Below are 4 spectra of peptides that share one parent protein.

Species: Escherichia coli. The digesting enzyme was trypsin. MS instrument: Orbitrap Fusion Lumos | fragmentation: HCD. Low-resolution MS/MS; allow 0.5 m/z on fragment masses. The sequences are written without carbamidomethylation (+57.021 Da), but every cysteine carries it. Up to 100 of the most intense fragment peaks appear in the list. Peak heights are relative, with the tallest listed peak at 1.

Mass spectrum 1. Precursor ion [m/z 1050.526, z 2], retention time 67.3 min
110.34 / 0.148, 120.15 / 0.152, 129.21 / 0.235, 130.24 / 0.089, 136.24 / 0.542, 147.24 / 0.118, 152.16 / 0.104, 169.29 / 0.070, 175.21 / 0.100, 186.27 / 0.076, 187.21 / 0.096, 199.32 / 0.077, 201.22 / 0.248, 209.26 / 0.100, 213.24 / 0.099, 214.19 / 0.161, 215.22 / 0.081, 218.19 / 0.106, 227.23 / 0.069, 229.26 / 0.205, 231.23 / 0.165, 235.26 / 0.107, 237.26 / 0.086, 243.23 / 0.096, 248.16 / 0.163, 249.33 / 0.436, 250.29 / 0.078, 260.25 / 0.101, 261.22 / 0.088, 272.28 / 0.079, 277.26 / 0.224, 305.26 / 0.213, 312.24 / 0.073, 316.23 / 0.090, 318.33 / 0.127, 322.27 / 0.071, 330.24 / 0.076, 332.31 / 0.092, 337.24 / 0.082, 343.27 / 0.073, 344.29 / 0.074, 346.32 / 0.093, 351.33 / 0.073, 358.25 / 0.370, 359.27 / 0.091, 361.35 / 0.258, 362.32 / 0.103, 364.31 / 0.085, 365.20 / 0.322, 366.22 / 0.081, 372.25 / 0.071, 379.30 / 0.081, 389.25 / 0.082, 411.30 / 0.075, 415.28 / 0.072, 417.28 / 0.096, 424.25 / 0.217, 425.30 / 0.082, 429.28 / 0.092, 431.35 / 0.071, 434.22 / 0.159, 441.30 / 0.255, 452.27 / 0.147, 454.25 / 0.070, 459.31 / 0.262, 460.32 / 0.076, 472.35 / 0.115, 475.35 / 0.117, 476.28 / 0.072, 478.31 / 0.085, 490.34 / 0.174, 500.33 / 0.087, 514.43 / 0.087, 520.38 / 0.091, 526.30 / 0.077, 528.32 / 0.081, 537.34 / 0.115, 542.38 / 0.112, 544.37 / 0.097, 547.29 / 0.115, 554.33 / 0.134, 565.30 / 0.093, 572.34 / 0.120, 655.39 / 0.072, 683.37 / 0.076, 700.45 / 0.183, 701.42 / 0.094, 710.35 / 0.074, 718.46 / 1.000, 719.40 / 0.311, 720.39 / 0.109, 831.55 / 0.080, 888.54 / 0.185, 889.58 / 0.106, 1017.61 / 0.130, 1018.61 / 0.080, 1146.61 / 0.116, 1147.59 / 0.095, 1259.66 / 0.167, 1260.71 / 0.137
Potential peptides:
1. YLSCGFILEEGLPMETLK (prob. 0.99)
Annotation:
- 718.46: y6
- 249.33: a2
- 719.40: y6 iso1
- 361.35: y3
- 129.21: y1-H2O
- 277.26: b2
- 888.54: y8
- 700.45: y6-H2O or a6
- 490.34: y4
- 1259.66: y11
- 120.15: immonium F
- 1260.71: y11 iso1
- 1017.61: y9
- 147.24: y1
- 1146.61: y10
- 472.35: y4-H2O
- 889.58: y8 iso1
- 260.25: y2
- 243.23: y2-NH3
- 1147.59: y10 iso1
- 346.32: b3-H2O
- 364.31: b3
- 1018.61: y9 iso1
- 831.55: y7
- 344.29: y3-NH3
- 710.35: b6-H2O
- 343.27: y3-H2O

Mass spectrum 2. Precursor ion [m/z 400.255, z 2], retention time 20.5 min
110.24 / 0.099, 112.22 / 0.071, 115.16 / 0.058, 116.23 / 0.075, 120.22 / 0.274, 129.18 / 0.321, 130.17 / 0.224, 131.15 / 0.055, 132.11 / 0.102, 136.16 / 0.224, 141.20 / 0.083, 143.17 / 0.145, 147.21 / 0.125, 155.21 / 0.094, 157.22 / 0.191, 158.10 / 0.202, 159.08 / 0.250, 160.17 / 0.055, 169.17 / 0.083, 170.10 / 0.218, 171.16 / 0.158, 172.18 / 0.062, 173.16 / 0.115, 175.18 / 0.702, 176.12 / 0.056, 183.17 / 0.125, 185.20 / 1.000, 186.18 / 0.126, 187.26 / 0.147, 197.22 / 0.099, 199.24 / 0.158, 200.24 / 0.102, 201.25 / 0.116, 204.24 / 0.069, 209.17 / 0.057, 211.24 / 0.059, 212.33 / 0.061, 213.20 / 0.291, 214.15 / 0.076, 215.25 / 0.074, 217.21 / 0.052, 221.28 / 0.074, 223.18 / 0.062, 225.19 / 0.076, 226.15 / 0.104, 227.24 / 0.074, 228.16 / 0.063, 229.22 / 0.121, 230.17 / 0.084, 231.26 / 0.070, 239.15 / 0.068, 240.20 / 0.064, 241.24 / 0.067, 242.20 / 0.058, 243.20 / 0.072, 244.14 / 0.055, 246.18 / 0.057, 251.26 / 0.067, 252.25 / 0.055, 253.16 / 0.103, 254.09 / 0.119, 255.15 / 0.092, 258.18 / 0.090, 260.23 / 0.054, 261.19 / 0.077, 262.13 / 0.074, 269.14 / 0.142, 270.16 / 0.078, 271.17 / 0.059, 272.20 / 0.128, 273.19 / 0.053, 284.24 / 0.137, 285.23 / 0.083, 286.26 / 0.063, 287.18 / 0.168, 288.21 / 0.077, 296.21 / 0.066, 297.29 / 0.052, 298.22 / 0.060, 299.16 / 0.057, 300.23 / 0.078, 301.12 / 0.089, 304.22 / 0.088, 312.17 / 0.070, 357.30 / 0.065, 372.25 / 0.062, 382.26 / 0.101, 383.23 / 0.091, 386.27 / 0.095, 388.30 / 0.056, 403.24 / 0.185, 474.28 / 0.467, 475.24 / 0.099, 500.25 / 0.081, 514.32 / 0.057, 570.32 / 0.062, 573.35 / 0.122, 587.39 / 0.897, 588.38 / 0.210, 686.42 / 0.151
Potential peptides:
1. LVIAVER (prob. 0.98)
Annotation:
- 185.20: a2
- 587.39: y5
- 175.18: y1
- 474.28: y4
- 213.20: b2
- 588.38: y5 iso1
- 158.10: y1-NH3
- 403.24: y3
- 287.18: y2-NH3
- 686.42: y6
- 475.24: y4 iso1
- 386.27: y3-NH3
- 304.22: y2
- 570.32: y5-NH3
- 298.22: a3

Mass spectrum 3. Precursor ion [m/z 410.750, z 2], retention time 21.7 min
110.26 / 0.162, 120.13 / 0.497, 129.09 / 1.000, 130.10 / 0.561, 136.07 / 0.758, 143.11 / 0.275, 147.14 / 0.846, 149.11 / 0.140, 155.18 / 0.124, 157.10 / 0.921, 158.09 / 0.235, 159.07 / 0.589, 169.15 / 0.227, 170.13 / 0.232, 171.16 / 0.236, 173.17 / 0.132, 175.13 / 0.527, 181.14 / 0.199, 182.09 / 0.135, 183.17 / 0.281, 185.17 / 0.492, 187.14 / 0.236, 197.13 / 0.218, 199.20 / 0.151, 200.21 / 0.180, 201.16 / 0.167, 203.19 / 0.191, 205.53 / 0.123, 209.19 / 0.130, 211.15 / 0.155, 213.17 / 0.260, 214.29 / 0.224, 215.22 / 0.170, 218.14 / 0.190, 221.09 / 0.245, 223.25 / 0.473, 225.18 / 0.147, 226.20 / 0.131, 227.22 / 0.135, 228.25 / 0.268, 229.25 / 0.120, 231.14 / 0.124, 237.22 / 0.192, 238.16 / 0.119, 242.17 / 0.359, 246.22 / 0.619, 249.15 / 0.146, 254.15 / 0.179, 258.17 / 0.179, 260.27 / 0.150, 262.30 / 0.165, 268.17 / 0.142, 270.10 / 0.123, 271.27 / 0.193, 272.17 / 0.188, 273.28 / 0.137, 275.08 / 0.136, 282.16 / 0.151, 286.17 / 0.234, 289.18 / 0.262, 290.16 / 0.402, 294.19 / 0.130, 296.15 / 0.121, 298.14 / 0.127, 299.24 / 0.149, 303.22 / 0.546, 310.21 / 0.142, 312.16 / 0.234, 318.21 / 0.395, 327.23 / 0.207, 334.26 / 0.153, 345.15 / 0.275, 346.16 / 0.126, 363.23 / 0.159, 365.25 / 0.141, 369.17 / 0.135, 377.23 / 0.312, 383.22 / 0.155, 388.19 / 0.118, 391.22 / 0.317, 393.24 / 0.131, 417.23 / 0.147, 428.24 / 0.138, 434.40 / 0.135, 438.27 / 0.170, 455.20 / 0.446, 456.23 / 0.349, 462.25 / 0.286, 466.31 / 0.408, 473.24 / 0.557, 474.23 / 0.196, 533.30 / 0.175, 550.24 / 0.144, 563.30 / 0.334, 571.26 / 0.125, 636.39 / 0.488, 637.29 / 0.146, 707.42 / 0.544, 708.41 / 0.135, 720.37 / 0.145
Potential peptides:
1. LAGLYGVK (prob. 0.99)
Annotation:
- 129.09: y1-H2O
- 157.10: a2
- 147.14: y1
- 136.07: immonium Y
- 246.22: y2
- 303.22: y3
- 707.42: y7
- 185.17: b2
- 636.39: y6
- 466.31: y4
- 290.16: y5++
- 242.17: b3
- 286.17: y3-NH3
- 637.29: y6 iso1
- 708.41: y7 iso1

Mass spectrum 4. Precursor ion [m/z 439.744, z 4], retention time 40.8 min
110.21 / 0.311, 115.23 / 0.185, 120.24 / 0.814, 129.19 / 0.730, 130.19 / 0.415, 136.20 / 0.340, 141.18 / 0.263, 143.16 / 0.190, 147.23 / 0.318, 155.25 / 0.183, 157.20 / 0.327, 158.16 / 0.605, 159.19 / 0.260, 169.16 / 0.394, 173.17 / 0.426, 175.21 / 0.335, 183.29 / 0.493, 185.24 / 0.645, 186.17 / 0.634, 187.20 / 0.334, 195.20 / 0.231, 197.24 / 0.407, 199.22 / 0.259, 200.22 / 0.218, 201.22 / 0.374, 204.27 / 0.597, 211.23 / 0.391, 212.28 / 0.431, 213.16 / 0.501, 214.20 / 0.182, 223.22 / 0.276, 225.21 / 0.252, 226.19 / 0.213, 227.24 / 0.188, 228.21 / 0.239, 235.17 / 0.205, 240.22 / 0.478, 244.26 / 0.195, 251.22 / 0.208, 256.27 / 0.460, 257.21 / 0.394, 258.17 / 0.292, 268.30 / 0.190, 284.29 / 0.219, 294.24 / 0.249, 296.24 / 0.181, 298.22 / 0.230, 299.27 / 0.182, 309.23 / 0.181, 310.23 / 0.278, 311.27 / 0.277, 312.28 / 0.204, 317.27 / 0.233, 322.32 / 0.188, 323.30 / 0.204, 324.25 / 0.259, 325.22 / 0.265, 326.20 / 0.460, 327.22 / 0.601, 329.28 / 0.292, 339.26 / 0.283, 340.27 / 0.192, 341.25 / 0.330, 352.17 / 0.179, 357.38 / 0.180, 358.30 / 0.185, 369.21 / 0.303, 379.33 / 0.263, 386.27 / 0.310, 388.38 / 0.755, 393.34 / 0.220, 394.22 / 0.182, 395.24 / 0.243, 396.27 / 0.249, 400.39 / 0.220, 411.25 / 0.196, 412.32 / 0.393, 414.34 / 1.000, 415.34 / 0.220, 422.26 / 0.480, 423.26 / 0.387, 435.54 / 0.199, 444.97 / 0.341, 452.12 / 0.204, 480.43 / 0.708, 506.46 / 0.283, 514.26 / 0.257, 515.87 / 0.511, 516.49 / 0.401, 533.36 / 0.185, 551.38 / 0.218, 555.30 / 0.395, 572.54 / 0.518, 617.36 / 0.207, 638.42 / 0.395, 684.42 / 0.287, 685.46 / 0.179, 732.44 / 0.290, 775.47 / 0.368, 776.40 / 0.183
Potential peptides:
1. NAAEQVLAALHSHPLGK (prob. 0.99)
Annotation:
- 414.34: y4
- 480.43: y9++
- 158.16: a2
- 204.27: y2
- 572.54: y11++
- 515.87: y10++
- 638.42: y6
- 775.47: y7
- 444.97: y8++
- 147.23: y1
- 110.21: immonium H
- 386.27: b4
- 514.26: b5
- 317.27: y3
- 415.34: y4 iso1
- 551.38: y5
- 776.40: y7 iso1

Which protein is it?
Carbamoyl dehydratase HypE (hypE, P24193).

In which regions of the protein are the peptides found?
YLSCGFILEEGLPMETLK (93-110), LVIAVER (275-281), NAAEQVLAALHSHPLGK (282-298), LAGLYGVK (314-321).

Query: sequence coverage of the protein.
covered=50; length=336 residues; coverage=15%